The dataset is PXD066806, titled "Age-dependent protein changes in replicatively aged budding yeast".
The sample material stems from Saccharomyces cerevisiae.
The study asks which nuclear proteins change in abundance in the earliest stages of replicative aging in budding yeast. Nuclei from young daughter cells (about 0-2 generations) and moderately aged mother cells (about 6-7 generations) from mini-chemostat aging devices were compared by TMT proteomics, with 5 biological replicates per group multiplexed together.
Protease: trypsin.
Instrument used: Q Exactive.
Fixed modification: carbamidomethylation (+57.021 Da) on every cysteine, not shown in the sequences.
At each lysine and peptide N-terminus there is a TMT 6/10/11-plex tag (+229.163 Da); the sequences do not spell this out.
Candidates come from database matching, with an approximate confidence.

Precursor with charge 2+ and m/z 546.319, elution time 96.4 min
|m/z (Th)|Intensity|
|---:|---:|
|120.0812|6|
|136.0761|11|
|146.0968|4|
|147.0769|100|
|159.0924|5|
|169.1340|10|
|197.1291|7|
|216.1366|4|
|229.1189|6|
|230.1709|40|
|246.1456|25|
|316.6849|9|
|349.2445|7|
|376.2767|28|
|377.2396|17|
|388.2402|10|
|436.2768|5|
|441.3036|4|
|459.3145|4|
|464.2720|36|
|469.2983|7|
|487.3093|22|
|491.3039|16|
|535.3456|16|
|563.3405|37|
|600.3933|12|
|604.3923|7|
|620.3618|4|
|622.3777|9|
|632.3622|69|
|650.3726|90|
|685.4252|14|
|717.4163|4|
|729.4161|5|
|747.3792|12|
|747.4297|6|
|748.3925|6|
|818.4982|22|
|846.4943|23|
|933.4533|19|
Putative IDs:
  FSVSPVVQ | 99%
PTMs: only the fixed ones | Formula: C48[13C]4H83N10[15N]O14 | Calculated mass: 1090.6226 Da | Intensity explained: 73% | Bonds covered: 7 of 7 | Taxon: Saccharomyces cerevisiae | Measured neutral mass: 1090.623 Da
Fragment annotation: imm F (120.0812), y1+ (147.0769), internal PV-CO (169.1340), internal PV (197.1291), y2-NH3+ (229.1189), tag ion (230.1709), y2+ (246.1456), a1+ (349.2445), b1+ (377.2396), a2+ (436.2768), b2+ (464.2720), a3+ (535.3456), b3+ (563.3405), a4+ (622.3777), b4-H2O+ (632.3622), b4+ (650.3726), b5-H2O+ (729.4161), b5+ (747.4297), a6+ (818.4982), b6+ (846.4943)